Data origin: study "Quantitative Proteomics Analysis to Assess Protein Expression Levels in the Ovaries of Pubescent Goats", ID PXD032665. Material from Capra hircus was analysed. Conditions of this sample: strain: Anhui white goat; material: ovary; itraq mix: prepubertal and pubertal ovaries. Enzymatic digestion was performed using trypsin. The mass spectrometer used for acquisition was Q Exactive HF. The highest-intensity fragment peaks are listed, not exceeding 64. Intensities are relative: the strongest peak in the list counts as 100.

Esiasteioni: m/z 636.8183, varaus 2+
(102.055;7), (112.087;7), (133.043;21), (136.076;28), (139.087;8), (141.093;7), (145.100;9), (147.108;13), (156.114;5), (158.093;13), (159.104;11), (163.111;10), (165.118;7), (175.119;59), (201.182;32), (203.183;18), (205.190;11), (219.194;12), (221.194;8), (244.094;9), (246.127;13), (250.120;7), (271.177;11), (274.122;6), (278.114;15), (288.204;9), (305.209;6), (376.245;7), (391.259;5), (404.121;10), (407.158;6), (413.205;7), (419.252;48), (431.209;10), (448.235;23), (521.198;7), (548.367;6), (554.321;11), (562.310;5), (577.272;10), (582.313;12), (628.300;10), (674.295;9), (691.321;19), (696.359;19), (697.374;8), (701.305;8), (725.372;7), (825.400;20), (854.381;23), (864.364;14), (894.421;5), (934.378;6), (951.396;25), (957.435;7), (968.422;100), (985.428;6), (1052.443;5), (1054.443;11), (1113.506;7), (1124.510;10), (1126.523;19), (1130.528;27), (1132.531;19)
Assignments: 175.119 = y1 +R, 288.204 = y2 +I, 448.235 = y3 +C[+57.0215], 577.272 = y4 +E, 691.321 = y5 +N, 854.381 = y6 +Y, 419.252 = b1 +[+304.2054]-N, 582.313 = b2 +Y, 696.359 = b3 +N, 825.400 = b4 +E, 985.428 = b5 +C[+57.0215], 158.093 = y1-NH3, 271.177 = y2-NH3, 431.209 = y3-NH3, 674.295 = y5-NH3, 968.422 = b5-NH3, 391.259 = a1, 554.321 = a2, 957.435 = a5, 628.300 = p-NH3++, 244.094 = int NE, 246.127 = int C[+57.0215]I-CO, 250.120 = int YN-CO, 274.122 = int C[+57.0215]I, 278.114 = int YN, 404.121 = int NEC[+57.0215], 407.158 = int YNE, 102.055 = immonium E, 112.087 = immonium R-NH3, 133.043 = immonium C(cam), 136.076 = immonium Y, 305.209 = tag ion
Proposed sequence: [+304.2054]-NYNEC[+57.0215]IR, 0.99
Mods: an iTRAQ 8-plex tag on the N-terminus and carbamidomethylation on C5; Molecular formula: C46[13C]7H85N16[15N]O17S; Bonds covered: 6 of 6; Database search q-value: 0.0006